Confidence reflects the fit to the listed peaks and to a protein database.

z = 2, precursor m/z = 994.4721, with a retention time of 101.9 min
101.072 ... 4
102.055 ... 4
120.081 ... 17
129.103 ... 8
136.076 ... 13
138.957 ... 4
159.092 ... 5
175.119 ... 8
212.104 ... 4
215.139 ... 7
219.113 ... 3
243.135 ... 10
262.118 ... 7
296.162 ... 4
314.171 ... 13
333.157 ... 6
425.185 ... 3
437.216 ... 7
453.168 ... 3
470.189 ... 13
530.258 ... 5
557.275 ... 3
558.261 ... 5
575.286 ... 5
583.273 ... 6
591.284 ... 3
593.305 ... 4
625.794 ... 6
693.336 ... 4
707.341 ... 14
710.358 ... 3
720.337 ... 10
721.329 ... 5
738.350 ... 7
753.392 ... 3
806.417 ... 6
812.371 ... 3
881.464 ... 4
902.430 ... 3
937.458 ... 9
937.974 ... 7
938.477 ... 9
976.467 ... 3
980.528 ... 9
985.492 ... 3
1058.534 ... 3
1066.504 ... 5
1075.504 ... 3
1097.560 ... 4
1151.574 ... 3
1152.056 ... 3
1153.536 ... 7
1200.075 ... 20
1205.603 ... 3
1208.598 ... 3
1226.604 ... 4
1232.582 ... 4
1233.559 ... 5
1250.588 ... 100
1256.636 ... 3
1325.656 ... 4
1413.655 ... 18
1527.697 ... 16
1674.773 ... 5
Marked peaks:
102.055,a1
120.081,imm F
136.076,imm Y
175.119,y1
215.139,a2
219.113,int(AF)
243.135,b2
262.118,int(FN)
296.162,b3-H2O
314.171,b3
333.157,int(AFN)
425.185,int(FNY)
437.216,y3
557.275,b5-H2O
558.261,b5-NH3
575.286,b5
593.305,y5
625.794,y11^2
707.341,y6
710.358,a6
720.337,b6-H2O
721.329,b6-NH3
738.350,b6
806.417,y7
937.458,y8
1066.504,y9
1153.536,y10
1232.582,y11-H2O
1233.559,y11-NH3
1250.588,y11
1413.655,y12
1527.697,y13
1674.773,y14
Top hit: ELAFNYPSEMVNGVFDR (confidence 99%)
Modified residues: none
Chemical formula: C89H130N22O28S
Explained intensity: 68%
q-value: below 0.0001
Precursor neutral mass: 1986.930 Da
Residues whose order the peaks leave open: E1-L2, G13-V14, F15-D16

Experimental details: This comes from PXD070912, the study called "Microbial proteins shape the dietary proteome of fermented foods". Recorded for this sample: material: tempeh; extract: SDS lysate, S-Trap tryptic peptides. Protease: trypsin. Spectra were recorded on Orbitrap Exploris 480 using HCD fragmentation.